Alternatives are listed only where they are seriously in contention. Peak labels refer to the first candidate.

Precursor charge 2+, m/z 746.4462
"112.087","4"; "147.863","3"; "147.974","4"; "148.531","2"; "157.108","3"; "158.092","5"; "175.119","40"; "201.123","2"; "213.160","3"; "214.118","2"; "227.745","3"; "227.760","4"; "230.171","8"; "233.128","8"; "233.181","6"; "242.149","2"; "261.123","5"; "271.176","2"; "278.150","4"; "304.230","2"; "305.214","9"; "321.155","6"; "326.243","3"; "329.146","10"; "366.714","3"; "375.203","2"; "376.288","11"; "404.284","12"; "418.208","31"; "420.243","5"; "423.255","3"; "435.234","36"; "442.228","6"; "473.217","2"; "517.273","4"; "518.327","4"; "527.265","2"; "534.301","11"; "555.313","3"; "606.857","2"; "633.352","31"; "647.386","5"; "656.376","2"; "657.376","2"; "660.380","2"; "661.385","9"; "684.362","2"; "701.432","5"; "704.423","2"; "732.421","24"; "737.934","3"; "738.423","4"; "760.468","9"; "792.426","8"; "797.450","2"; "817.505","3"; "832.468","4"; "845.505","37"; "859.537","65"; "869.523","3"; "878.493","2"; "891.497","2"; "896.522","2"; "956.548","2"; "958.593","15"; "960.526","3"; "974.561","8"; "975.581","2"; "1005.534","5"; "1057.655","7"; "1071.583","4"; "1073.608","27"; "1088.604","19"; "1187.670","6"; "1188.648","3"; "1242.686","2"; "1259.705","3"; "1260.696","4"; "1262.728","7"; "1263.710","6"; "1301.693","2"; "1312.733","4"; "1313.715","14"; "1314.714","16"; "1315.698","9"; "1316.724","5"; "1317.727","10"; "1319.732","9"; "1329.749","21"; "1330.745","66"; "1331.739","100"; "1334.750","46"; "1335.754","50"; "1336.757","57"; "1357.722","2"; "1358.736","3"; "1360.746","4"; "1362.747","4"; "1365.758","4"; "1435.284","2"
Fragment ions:
y1	175.119
y3	435.234
y4	534.301
y5	647.386
y6	760.468
y7	859.537
y8	974.561
y9	1088.604
b1	404.284
b2	518.327
b3	633.352
b4	732.421
b5	845.505
b6	958.593
b7	1057.655
y1-H2O	157.108
y1-NH3	158.092
y2-NH3	321.155
y3-NH3	418.208
y4-NH3	517.273
y8-H2O	956.548
y9-NH3	1071.583
a1	376.288
a4	704.423
a5	817.505
prec-NH3++	737.934
internal VLI	326.243
internal NDV	329.146
internal NDVL	442.228
R-NH3 immonium	112.087
intact tag	305.214
Interpretation: [TMTpro]-VNDVLIVPYR, high
Modified residues: a TMTpro tag on the N-terminus; Explained intensity: 41%; Backbone bonds with an ion: 8 of 9; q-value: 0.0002; Protein match: Zinc finger protein 638 (ZNF638, Q14966); Position in protein: 703-712; Organism: Homo sapiens; Precursor neutral mass: 1490.878 Da; Order taken from the database: P8-Y9
Likely also present: [TMTpro]-DLQMVNISLR/2 at m/z 746.92, with b3 661.385, y6 701.432, b4 792.426, y7 832.468, b5 891.497, y8 960.526, b6 1005.534, y9 1073.608

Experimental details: Derived from Homo sapiens. The sample: material: cells. Protein digestion was performed with trypsin. For these spectra the fragmentation method was HCD.